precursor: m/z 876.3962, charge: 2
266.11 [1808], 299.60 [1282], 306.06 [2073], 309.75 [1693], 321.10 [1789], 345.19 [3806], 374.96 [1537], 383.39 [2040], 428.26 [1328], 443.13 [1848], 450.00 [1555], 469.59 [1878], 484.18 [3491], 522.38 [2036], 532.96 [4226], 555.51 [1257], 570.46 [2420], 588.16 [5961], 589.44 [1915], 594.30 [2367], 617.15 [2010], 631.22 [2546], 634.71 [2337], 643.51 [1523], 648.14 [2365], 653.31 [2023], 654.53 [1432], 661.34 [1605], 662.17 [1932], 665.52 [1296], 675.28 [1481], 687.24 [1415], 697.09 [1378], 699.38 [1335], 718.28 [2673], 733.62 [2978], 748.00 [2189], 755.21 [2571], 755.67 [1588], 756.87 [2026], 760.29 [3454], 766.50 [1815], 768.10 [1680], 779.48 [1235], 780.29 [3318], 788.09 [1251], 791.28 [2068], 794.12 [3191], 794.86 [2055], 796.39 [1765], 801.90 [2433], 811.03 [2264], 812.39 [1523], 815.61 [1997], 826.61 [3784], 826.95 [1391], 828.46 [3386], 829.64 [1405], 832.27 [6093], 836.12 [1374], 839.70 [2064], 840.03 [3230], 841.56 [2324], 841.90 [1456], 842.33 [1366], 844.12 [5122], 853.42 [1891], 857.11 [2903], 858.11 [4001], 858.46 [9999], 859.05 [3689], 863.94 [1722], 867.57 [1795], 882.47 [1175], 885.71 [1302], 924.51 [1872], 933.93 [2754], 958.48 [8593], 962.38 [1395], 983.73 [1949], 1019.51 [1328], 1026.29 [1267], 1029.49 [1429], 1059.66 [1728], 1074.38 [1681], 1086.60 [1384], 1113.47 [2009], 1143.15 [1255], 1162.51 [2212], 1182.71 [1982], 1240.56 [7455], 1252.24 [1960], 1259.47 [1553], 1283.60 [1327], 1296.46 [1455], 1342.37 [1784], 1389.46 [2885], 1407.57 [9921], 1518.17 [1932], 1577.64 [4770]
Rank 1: [Gln->pyro-Glu]-QRDEPGGAPAGGSEDGIR
Match probability: 99%
Not ruled out: none found
Modifications: cyclisation to pyroglutamate on the N-terminus | Formula: C70H110N24O29 | Monoisotopic mass: 1750.7871 Da | Precursor mass error: -5.3 ppm | Share of listed intensity explained: 21% | Backbone bonds with an ion: 8 of 17 | Organism: Prymnesium parvum | Measured neutral mass: 1750.778 Da
Peak annotations:
y3 345.19
a4 484.18
b8 794.12
precursor-H2O^2 867.57
y10 958.48
b10 962.38
b11 1019.51
y11 1029.49
y12 1086.60
y14 1240.56
b15-H2O 1389.46
b15 1407.57
b17 1577.64

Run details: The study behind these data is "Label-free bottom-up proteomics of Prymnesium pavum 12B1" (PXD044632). Biological source: Prymnesium parvum. The digesting enzyme was trypsin. Instrument used: Orbitrap Fusion. Fragmentation used: CID. Expect fragment mass errors of up to 0.5 m/z.